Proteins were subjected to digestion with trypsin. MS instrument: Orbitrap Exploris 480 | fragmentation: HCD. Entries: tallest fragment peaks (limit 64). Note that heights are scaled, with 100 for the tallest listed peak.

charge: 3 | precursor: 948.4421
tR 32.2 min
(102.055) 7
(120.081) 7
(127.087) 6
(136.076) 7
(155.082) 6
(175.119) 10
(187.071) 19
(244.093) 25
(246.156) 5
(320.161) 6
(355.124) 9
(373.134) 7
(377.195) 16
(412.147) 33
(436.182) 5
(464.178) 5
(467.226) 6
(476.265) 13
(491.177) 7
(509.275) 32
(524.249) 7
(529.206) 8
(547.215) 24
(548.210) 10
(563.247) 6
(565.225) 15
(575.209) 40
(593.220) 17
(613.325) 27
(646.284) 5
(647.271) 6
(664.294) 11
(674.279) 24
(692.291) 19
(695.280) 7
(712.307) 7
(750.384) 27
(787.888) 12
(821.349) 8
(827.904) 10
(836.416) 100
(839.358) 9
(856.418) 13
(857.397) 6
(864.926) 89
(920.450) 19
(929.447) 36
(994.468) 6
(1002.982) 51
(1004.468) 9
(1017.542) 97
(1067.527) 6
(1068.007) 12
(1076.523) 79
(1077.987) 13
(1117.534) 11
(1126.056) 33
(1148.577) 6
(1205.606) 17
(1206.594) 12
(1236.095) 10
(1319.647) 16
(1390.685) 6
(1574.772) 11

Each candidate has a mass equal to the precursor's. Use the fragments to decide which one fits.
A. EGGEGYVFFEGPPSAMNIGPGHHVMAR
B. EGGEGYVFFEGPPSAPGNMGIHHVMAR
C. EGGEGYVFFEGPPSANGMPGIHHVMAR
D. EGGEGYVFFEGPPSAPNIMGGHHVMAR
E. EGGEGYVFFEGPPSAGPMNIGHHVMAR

EGGEGYVFFEGPPSANGMPGIHHVMAR, labeled C.

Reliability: 99%
Fragment ions: 175.119 [y1 +R], 246.156 [y2 +A], 377.195 [y3 +M], 476.265 [y4 +V], 613.325 [y5 +H], 750.384 [y6 +H], 1017.542 [y9 +PGI], 509.275 [y9^2], 1148.577 [y10 +M], 1205.606 [y11 +G], 1319.647 [y12 +N], 1390.685 [y13 +A], 1574.772 [y15 +PS], 787.888 [y15^2], 836.416 [y16^2 +P], 864.926 [y17^2 +G], 929.447 [y18^2 +E], 1002.982 [y19^2 +F], 1076.523 [y20^2 +F], 1126.056 [y21^2 +V], 1236.095 [y23^2 +GY], 187.071 [b2 +EG], 244.093 [b3 +G], 373.134 [b4 +E], 593.220 [b6 +GY], 692.291 [b7 +V], 839.358 [b8 +F], 827.904 [y16-NH3^2], 856.418 [y17-NH3^2], 920.450 [y18-H2O^2], 994.468 [y19-NH3^2], 1068.007 [y20-NH3^2], 1117.534 [y21-NH3^2], 355.124 [b4-H2O], 412.147 [b5-H2O], 575.209 [b6-H2O], 674.279 [b7-H2O], 821.349 [b8-H2O], 102.055 [a1], 565.225 [a6], 664.294 [a7], 127.087 [GP-CO internal], 155.082 [GP internal], 320.161 [GYV internal], 467.226 [GYVF internal], 524.249 [PPSANG internal], 120.081 [imm F], 136.076 [imm Y]